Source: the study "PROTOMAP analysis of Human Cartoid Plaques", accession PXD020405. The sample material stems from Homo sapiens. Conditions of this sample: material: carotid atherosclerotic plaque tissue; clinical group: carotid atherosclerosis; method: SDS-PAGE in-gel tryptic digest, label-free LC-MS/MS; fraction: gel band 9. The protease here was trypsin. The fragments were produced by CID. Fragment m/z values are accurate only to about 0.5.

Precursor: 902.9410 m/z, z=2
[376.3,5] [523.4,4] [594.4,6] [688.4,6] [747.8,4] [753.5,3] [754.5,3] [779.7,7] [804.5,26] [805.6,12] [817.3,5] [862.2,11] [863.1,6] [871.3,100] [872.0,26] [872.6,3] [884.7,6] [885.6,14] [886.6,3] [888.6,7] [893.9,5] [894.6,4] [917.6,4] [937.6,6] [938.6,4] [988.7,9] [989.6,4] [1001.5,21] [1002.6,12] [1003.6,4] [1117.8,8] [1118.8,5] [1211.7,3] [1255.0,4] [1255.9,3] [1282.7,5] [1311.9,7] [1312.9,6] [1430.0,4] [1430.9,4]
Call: SC(+57.02)M(+15.99)VGHEALPLAFTQK
Estimated confidence: 0.99
Other contenders: none
Modifications: carbamidomethylation on C2 and oxidation on M3
Chemical formula: C78H125N21O24S2
Intensity explained: 42%
Backbone bonds with an ion: 9 of 15
Neutral mass: 1803.867 Da
Peak labels: y3 at 376.3; y4 at 523.4; y5 at 594.4; b6 at 688.4; y14^2 at 779.7; y7 at 804.5; y7 isotope at 805.6; b7 at 817.3; b8 at 888.6; y8 at 917.6; y9 at 988.7; y9 isotope at 989.6; b9 at 1001.5; b9 isotope at 1002.6; y10 at 1117.8; y10 isotope at 1118.8; b11 at 1211.7; b12 at 1282.7; y12 at 1311.9; y12 isotope at 1312.9